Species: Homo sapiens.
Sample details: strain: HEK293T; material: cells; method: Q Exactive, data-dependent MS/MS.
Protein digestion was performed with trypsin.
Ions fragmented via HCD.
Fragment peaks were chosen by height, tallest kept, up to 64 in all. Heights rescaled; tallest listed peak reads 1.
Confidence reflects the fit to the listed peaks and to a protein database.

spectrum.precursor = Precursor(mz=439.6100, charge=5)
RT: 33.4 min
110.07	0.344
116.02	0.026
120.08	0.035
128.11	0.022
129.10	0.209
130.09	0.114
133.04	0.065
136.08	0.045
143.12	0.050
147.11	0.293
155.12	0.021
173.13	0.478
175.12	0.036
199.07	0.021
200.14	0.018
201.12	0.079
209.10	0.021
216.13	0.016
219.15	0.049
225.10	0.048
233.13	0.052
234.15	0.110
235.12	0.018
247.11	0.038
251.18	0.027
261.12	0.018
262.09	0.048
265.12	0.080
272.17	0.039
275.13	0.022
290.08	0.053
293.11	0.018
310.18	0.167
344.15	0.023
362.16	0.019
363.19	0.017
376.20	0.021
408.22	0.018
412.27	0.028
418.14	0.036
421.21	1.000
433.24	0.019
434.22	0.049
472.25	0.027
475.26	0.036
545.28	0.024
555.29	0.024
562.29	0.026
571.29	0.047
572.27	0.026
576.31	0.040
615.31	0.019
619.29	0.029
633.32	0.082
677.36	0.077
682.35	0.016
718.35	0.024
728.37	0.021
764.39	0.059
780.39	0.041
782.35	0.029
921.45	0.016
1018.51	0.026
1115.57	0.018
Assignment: SLC(cam)EQ(deam)VSHHPPAAAHHAESK
Estimated confidence: 45%
Competing matches: SLC(cam)EQVSHHPPAAAHHAESK selected as M+1, 40%
Taxon: Homo sapiens
Neutral mass: 2193.014 Da
Assigned peaks (first sequence): {"immonium H": 110.07, "y1-H2O": 129.10, "y1-NH3": 130.09, "immonium C(cam)": 133.04, "y1": 147.11, "a2": 173.13, "b2": 201.12, "y4-NH3++": 209.10, "y2-H2O": 216.13, "y2": 234.15, "internal-SHH-H2O": 344.15, "internal-SHH": 362.16, "y3": 363.19, "internal-PPAAA": 408.22, "y4": 434.22, "internal-PPAAAH": 545.28, "y5": 571.29, "y9": 921.45, "y10": 1018.51, "y11": 1115.57}